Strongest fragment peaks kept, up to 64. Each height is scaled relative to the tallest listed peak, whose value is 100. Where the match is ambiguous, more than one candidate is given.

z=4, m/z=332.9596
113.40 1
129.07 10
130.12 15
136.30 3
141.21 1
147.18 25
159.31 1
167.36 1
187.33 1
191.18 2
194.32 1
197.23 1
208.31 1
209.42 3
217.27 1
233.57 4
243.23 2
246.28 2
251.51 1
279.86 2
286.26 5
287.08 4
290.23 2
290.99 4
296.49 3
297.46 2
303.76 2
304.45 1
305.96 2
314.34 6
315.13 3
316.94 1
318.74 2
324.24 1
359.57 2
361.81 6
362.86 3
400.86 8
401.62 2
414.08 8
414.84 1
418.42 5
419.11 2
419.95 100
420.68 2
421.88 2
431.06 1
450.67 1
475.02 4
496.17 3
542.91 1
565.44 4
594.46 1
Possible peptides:
- AGDHLILLHVLK | near certain
Mods: none
Elemental formula: C62H105N17O15
Calculated monoisotopic mass: 1327.7976 Da
Precursor error: +8.8 ppm
Matched intensity: 66%
Backbone bonds with an ion: 6 of 11
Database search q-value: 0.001
Protein: Os05g0157200 protein (Os05g0157200, Q0DKK5)
Observed mass: 1327.809 Da
Residues whose order the peaks leave open: D3-H4, L7-L11
Assignments: 419.95 y11+++ | 147.18 y1+ | 130.12 y1-NH3+ | 129.07 b2+ | 400.86 y10+++ | 414.08 y11-H2O+++ | 361.81 y6++ | 418.42 y7++ | 475.02 y8++

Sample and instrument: The specimen is from Oryza sativa. Sample conditions: material: undifferentiated cultured cells; extract: tryptic digest; fraction: IEF fraction 5. The peptides result from digestion with trypsin. Note that the instrument was LTQ Orbitrap. Fragment m/z values are accurate only to about 0.5.